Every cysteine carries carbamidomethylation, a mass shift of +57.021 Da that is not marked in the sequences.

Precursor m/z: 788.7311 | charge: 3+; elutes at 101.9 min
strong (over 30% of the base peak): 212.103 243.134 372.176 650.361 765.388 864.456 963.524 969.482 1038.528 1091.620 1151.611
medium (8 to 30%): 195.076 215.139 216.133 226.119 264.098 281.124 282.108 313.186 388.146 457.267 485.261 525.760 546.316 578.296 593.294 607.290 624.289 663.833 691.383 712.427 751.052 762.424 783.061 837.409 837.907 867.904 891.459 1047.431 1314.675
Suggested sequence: NPSKPQFNHYLFEAISCAIK (good, 90%)
Mods: only the fixed ones; Formula: C108H162N28O30S; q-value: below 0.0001; Organism: Nematostella vectensis; Order not fixed by the main ion series: N1-P2, S3-K4, P5-H9, S16-K20
Peak labels: b2-NH3 (195.076), b2 (212.103), b3-H2O (281.124), b3-NH3 (282.108), PSK internal (313.186), b9^2 (525.760), y5 (578.296), b10^2 (607.290), PQFNH internal (624.289), b11^2 (663.833), y6 (691.383), y7 (762.424), precursor-NH3^3 (783.061), b14^2 (837.409), b14^2 M+1 (837.907), y8 (891.459), y16^2 (969.482), y9 (1038.528), y10 (1151.611), y11 (1314.675)

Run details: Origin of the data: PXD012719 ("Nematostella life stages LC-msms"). Sampled organism(s): Nematostella vectensis. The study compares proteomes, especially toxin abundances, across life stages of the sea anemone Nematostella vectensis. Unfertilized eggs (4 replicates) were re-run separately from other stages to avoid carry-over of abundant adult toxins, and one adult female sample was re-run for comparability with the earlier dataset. Digestion: trypsin. Instrument: Q Exactive, HCD.